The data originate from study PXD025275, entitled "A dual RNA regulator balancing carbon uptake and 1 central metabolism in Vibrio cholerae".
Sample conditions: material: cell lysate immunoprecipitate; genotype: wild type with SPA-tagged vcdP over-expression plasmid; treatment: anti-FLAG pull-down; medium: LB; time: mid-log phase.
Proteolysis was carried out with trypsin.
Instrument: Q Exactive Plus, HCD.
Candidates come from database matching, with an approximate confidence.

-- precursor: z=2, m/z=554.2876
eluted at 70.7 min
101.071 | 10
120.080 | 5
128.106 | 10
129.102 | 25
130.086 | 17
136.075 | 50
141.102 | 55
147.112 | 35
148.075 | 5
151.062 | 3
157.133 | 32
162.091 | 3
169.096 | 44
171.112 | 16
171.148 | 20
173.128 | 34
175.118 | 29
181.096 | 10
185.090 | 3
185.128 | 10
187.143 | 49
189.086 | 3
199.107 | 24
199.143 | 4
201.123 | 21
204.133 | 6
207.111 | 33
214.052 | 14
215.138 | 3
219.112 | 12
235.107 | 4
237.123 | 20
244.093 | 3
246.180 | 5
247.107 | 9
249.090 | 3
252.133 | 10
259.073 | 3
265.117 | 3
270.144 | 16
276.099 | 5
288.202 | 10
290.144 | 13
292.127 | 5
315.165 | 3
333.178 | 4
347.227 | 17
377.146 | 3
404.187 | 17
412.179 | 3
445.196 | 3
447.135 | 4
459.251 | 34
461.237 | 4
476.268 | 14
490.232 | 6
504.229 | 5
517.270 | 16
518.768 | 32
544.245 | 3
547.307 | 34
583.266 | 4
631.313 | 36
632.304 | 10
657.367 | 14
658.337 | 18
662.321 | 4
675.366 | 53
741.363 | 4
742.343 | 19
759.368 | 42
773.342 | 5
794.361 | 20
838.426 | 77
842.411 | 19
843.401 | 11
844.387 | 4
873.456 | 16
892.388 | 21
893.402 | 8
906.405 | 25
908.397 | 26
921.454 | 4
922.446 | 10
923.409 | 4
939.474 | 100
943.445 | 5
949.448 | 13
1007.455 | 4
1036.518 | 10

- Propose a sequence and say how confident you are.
  APTYQAETVK (very strong, 99%)

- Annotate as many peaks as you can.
  101.071 -> imm Q | 129.102 -> y(1)-H2O | 130.086 -> y(1)-NH3 | 136.075 -> imm Y | 141.102 -> a(2) | 147.112 -> y(1) | 169.096 -> b(2) | 171.112 -> PT-CO internal | 173.128 -> TV-CO internal | 181.096 -> PT-H2O internal | 199.107 -> PT internal | 201.123 -> TV internal | 237.123 -> TY-CO internal | 246.180 -> y(2) | 247.107 -> TY-H2O internal | 252.133 -> b(3)-H2O | 265.117 -> TY internal | 270.144 -> b(3) | 292.127 -> YQ internal | 347.227 -> y(3) | 461.237 -> y(8)-H2O++ | 476.268 -> y(4) | 518.768 -> y(9)++ | 544.245 -> b(5)-NH3 | 547.307 -> y(5) | 632.304 -> b(6) | 658.337 -> y(6)-NH3 | 675.366 -> y(6) | 838.426 -> y(7) | 844.387 -> b(8)-H2O | 921.454 -> y(8)-H2O | 922.446 -> y(8)-NH3 | 939.474 -> y(8) | 943.445 -> b(9)-H2O | 1036.518 -> y(9)

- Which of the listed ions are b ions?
  b2, b3 and b6.